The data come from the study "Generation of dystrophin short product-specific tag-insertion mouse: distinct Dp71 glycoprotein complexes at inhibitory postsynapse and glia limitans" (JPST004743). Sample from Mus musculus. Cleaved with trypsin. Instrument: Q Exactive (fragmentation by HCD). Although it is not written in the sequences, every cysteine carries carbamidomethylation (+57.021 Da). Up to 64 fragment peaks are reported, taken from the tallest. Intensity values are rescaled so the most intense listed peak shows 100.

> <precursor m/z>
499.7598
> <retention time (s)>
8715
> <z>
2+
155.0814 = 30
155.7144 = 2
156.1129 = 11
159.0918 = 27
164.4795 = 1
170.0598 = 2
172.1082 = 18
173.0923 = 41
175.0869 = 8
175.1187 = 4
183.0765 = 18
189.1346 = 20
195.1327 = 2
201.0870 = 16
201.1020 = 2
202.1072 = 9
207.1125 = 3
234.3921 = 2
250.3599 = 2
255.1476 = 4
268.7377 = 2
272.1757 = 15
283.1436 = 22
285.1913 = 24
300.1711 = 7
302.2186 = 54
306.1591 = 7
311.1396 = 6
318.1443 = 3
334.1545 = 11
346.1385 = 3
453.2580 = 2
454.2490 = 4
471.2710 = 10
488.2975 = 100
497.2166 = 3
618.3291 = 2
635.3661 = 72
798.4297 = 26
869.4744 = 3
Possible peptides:
1. EAYFWLR[+14.0157] 0.90
PTMs: methylation on R7 | Calculated monoisotopic mass: 997.5022 Da | Precursor error: +2.9 ppm | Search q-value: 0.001 | From protein: Dolichyl-diphosphooligosaccharide--protein glycosyltransferase subunit STT3B (Stt3b, Q3TDQ1) | Residues: 583-589 | Precursor neutral mass: 997.505 Da
Peak annotations: y3 (488.2975), y4 (635.3661), y2 (302.2186), a2 (173.0923), imm(W) (159.0918), y5 (798.4297), y2-NH3 (285.1913), int(YF-CO) (283.1436), y1 (189.1346), b2-H2O (183.0765), y1-NH3 (172.1082), b2 (201.0870), int(WL-CO) (272.1757), int(FW) (334.1545), y3-NH3 (471.2710), int(FW-CO) (306.1591), int(WL) (300.1711), int(YF) (311.1396), int(YFW) (497.2166), b3-H2O (346.1385), y6 (869.4744)